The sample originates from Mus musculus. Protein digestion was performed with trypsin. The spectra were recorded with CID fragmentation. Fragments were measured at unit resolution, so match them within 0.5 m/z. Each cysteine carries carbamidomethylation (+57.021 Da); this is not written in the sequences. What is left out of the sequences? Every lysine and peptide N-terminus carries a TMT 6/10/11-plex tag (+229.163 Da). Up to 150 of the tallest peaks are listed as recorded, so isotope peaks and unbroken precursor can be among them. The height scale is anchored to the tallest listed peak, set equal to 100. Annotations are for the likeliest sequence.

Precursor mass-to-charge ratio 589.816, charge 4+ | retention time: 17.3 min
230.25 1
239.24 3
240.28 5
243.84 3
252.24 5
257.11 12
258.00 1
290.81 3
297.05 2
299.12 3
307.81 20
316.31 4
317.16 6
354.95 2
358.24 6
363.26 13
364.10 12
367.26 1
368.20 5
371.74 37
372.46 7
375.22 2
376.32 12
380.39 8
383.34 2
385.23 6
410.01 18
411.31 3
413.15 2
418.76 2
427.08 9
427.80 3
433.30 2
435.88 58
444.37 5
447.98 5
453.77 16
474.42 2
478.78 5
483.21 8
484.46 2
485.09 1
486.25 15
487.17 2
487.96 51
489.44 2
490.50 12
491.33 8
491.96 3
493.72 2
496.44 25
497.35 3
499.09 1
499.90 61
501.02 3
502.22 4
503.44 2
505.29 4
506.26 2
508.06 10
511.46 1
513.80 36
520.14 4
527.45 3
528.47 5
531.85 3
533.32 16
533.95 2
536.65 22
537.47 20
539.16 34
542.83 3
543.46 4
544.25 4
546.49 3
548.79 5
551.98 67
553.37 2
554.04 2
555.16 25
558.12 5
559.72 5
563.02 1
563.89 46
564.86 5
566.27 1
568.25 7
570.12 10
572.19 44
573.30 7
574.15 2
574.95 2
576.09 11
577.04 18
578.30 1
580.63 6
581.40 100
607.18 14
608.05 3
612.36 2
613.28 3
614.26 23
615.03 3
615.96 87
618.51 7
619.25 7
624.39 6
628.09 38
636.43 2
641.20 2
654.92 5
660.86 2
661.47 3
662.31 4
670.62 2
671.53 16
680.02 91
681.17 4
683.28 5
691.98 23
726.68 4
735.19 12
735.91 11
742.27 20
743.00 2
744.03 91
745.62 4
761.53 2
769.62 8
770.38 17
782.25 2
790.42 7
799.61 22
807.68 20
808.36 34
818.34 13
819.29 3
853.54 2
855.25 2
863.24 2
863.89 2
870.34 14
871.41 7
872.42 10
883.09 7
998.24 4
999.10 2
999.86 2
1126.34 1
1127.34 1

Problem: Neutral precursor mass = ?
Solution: With 1.00728 as the proton mass, (m/z − 1.00728) × 4 = 2355.235 Da.

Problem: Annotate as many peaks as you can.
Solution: y1 +K = 376.32, y2 +E = 505.29, y5²⁺ +PES = 410.01, y6²⁺ +R = 487.96, y7²⁺ +Q = 551.98, y8²⁺ +Q = 615.96, y9²⁺ +Q = 680.02, y9³⁺ = 453.77, y10²⁺ +Q = 744.03, y10³⁺ = 496.44, y11²⁺ +Q = 808.36, y11³⁺ = 539.16, y12²⁺ +Q = 872.42, b2 +QQ = 486.25, b3 +Q = 614.26, b4 +Q = 742.27, b5 +Q = 870.34, b7²⁺ +QQ = 563.89, b8²⁺ +Q = 628.09, b9²⁺ +Q = 691.98, b10²⁺ +R = 770.38, y5 or b11²⁺ = 818.34, b2 isotope = 487.17, y2 isotope = 506.26, b5 isotope = 871.41

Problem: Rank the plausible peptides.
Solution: QQQQQQQQQRPESEK [99%]

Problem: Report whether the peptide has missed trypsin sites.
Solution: None present.

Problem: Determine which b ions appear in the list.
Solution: b2, b3, b4, b5, b7, b8, b9 and b10.

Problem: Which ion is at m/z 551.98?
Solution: The signal at m/z 551.98 corresponds to y7²⁺, namely the last 7 residues (QRPESEK), charge 2+.

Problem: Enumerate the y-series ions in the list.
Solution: y1, y2, y5, y6, y7, y8, y9, y10, y11 and y12.